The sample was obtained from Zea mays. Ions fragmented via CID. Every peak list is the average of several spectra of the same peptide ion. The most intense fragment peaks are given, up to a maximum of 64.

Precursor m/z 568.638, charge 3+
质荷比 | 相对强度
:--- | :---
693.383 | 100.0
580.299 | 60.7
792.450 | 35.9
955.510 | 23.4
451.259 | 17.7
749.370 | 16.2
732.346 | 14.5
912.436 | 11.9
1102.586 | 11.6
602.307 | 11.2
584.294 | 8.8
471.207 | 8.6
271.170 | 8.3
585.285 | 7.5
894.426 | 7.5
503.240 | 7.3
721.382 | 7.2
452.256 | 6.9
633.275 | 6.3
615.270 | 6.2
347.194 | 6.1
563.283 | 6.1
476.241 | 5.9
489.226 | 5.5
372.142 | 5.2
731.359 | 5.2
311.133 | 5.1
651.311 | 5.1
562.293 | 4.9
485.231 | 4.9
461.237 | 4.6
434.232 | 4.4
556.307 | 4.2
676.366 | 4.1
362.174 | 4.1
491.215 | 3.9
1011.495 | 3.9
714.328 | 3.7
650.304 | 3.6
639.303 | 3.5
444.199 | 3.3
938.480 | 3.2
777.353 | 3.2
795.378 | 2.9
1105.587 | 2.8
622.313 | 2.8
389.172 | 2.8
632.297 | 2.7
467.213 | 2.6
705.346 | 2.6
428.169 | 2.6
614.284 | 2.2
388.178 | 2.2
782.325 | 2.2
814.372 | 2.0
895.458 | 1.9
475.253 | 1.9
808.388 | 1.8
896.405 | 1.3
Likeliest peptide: VSSNTIFYVLEYLR
Probability correct: 0.99
Modifications: none
Molecular formula: C80H122N18O23
Calculated monoisotopic mass: 1702.8930 Da
Assigned peaks:
271.170,y2-NH3
311.133,int. FY
347.194,y5(2+)
388.178,b4
434.232,y3-NH3
451.259,y3
452.256,y3 13C
471.207,b5-H2O
476.241,int. NTIF
489.226,b5
562.293,y4-H2O
563.283,y4-NH3
580.299,y4
584.294,b6-H2O
585.285,b6-NH3
602.307,b6
676.366,y5-NH3
693.383,y5
721.382,a7
731.359,b7-H2O
732.346,b7-NH3
749.370,b7
792.450,y6
894.426,b8-H2O
912.436,b8
938.480,y7-NH3
955.510,y7
1011.495,b9
1102.586,y8